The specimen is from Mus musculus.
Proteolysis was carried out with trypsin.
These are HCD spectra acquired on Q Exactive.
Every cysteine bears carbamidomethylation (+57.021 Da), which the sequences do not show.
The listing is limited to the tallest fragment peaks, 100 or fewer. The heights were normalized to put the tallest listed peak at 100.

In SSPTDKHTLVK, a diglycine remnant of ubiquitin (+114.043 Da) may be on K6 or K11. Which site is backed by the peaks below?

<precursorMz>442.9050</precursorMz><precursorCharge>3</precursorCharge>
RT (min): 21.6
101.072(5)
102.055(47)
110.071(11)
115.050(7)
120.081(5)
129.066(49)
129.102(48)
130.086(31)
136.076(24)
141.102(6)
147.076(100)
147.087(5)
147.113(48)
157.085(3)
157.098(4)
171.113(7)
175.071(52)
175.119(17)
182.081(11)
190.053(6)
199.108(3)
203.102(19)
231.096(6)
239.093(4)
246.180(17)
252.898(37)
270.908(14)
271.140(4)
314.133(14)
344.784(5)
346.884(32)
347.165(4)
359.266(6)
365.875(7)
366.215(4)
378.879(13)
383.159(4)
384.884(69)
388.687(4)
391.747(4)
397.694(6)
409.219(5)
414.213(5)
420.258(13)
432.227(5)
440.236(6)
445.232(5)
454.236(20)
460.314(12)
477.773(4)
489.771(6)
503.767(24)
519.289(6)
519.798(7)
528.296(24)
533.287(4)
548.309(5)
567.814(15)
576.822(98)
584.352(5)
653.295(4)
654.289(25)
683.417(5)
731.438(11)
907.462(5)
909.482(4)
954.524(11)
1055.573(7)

The evidence from y1+ at 147.113, y2+ at 246.180 and y4+ at 460.314 fits K6 and not K11. Result: site K6, SSPTDK[+114.0429]HTLVK.

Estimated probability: 99%
Fragment annotation:
110.071: imm(H)
129.102: y1-H2O+
130.086: y1-NH3+
147.076: a2+
147.113: y1+
171.113: internal PT-CO
175.071: b2+
199.108: internal PT
246.180: y2+
314.133: internal PTD
359.266: y3+
384.884: y9+++
420.258: y6++
460.314: y4+
477.773: y7++
519.289: y8-H2O++
528.296: y8++
567.814: y9-H2O++
576.822: y9++
1055.573: y8+